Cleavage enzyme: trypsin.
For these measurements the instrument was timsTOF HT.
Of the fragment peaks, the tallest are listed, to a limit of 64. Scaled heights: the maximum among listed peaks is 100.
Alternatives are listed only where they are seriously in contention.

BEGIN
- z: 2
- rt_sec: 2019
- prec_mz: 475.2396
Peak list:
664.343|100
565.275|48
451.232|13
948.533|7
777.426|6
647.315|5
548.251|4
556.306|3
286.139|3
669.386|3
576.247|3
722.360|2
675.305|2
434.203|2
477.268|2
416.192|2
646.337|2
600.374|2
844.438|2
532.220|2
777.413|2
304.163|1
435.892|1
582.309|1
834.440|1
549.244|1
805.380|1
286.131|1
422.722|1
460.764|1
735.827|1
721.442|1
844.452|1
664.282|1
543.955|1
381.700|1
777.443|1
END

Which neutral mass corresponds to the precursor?
Take the m/z, subtract 1.00728, multiply what remains by 2, and you get 948.465 Da.

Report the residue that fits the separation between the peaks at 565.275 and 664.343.
Observed 99.068, residue mass 99.068, matched to valine (V).

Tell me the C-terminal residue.
Arginine, R.

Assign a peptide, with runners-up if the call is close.
#1 DGIVNFER | confident

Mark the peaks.
| m/z | ion |
|---|---|
| 664.343 | y5 |
| 565.275 | y4 |
| 451.232 | y3 |
| 777.426 | y6 |
| 647.315 | y5-NH3 |
| 548.251 | y4-NH3 |
| 286.139 | b3 |
| 434.203 | y3-NH3 |
| 646.337 | y5-H2O |
| 304.163 | y2 |
| 834.440 | y7 |

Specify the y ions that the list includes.
y2, y3, y4, y5, y6 and y7.

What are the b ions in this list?
b3.